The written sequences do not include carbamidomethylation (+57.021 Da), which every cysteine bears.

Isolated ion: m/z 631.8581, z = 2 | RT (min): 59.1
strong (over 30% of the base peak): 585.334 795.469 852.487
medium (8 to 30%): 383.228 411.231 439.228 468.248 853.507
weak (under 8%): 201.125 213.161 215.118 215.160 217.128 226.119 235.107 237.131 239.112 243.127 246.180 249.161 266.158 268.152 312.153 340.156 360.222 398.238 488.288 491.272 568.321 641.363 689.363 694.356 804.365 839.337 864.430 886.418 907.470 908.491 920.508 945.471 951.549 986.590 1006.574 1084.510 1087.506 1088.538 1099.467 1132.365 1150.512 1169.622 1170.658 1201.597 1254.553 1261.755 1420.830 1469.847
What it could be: {"[Gln->pyro-Glu]-QSLVGPLPGANVK": 0.99}
PTMs: cyclisation to pyroglutamate on the N-terminus
Chemical formula: C57H95N15O17
Theoretical neutral mass: 1261.7030 Da
Error: -1.1 ppm
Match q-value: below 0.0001
Taxon: Oncorhynchus mykiss
Neutral mass: 1261.702 Da
Order not shown by the fragments: Q1-L3, P6-L7, G9-A10, V12-K13
Assigned peaks: [(585.334, "y6"), (852.487, "y9"), (795.469, "y8"), (468.248, "b5"), (439.228, "int(PGANV)"), (488.288, "y5"), (312.153, "b3"), (398.238, "y8 2+"), (246.180, "y2"), (360.222, "y3"), (226.119, "int(PGA)"), (951.549, "y10"), (201.125, "int(SL)")]

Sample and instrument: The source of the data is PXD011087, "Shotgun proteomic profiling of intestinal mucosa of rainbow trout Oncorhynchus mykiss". Species of origin: Oncorhynchus mykiss. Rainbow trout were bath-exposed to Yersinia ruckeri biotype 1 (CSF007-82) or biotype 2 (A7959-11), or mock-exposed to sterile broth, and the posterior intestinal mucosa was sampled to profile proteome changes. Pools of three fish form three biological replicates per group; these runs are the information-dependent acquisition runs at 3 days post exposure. Posterior intestinal mucosa scraped, pooled from 3 fish, lysed in urea/thiourea/CHAPS buffer, FASP digestion with trypsin/Lys-C, iRT peptides spiked; microflow C18 LC on TripleTOF 5600+, information-dependent acquisition (Top-40) for library, SWATH for quantification. Sample conditions: material: posterior intestinal mucosa; treatment: Yersinia ruckeri biotype 2 (A7959-11) bath exposure; time: 3 days post exposure; extract: FASP tryptic digest. Cleaved with trypsin. Recorded on TripleTOF 5600.